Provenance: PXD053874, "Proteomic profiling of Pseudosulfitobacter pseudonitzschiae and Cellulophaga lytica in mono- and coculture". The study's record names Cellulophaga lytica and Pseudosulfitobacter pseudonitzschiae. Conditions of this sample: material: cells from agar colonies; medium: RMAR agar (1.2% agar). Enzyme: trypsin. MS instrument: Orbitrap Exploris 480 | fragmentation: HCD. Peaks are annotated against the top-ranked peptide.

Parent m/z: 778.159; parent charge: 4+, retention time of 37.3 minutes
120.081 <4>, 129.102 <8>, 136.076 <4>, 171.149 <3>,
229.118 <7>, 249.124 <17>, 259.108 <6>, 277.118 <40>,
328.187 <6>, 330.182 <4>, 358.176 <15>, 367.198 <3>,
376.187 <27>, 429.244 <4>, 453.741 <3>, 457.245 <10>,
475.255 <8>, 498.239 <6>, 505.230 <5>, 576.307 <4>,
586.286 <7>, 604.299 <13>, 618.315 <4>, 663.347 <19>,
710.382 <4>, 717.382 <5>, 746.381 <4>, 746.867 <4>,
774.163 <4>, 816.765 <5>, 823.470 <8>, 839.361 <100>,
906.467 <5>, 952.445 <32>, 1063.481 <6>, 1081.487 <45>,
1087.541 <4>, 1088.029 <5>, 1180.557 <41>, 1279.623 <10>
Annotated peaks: 663.347 [y5], 906.467 [y7 +KD], 453.741 [y7++], 1087.541 [y18++], 710.382 [b6], 823.470 [b7 +I], 120.081 [imm. F], 136.076 [imm. Y]
Potential peptides:
1) KPQIENILNFEDKGVAYMIKDPEVYR, probability 60%
Measured neutral mass: 3108.607 Da
Probably co-isolated: EFVVEIPEDMGYK, 2+, precursor 778.37. Ions: 277.118 [b2], 367.198 [y3], 376.187 [b3], 475.255 [b4], 498.239 [y4], 604.299 [b5], 717.382 [b6], 839.361 [y7], 952.445 [y8], 1081.487 [y9], 1180.557 [y10], 1279.623 [y11]